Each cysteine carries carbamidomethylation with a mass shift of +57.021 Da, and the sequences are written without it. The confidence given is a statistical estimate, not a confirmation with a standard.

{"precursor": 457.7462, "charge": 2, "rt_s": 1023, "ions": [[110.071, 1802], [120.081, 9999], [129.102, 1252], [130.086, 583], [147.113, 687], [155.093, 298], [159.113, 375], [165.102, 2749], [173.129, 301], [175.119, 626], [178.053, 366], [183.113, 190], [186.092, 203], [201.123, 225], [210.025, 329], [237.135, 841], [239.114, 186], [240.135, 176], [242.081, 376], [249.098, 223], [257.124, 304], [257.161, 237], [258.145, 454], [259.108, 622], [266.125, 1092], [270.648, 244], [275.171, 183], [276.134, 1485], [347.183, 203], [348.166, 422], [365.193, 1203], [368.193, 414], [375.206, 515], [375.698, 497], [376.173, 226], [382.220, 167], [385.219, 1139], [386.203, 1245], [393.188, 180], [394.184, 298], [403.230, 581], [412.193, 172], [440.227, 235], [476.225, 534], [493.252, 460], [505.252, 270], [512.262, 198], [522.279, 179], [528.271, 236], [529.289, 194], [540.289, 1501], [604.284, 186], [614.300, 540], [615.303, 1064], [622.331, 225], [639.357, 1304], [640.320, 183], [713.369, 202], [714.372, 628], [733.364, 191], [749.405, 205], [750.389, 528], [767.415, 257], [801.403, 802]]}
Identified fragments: 110.07 imm H | 120.08 imm F | 129.10 y1-H2O | 130.09 y1-NH3 | 147.11 y1 | 237.14 internal VH | 257.12 internal QQ | 257.16 y2-H2O | 258.15 y2-NH3 | 259.11 b2-NH3 | 266.13 internal HQ | 270.65 y4^2 | 275.17 y2 | 276.13 b2 | 365.19 internal QVH | 375.21 b3 | 375.70 y6-NH3^2 | 385.22 y3-H2O | 386.20 y3-NH3 | 394.18 internal HQQ | 403.23 y3 | 493.25 internal QVHQ | 512.26 b4 | 522.28 y4-H2O | 540.29 y4 | 622.33 y5-NH3 | 639.36 y5 | 640.32 b5 | 750.39 y6-NH3 | 767.42 y6
Candidate sequences:
* FQVHQQK: 99%
Mods: none | Chemical formula: C41H63N13O11 | Calculated mass: 913.4770 Da | Taxon: Mus musculus | Precursor neutral mass: 913.478 Da

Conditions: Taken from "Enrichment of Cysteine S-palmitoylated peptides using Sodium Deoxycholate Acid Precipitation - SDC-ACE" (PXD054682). The study's record names Acyrthosiphon pisum and Mus musculus. The study introduces SDC-ACE, an enrichment method for S-palmitoylated peptides based on their co-precipitation with sodium deoxycholate under acidic conditions. It is applied to mouse brain, to six mouse tissues compared by TMTpro labelling, and to brains of diabetic db/db mice versus wild type. Recorded for this sample: material: tissue membrane protein fraction (pooled TMT mix of six tissues); tmt channels: kidney, heart, brain, liver, brown adipose tissue, white adipose tissue (2 replicates each), tissue mixture; extract: SDC-ACE enriched de-palmitoylated peptides; method: TMTpro labelling, high pH RP fractionation, Orbitrap Exploris 480, HCD; fraction: high pH fraction 01. Enzyme used for proteolysis: trypsin. Frag. method: HCD.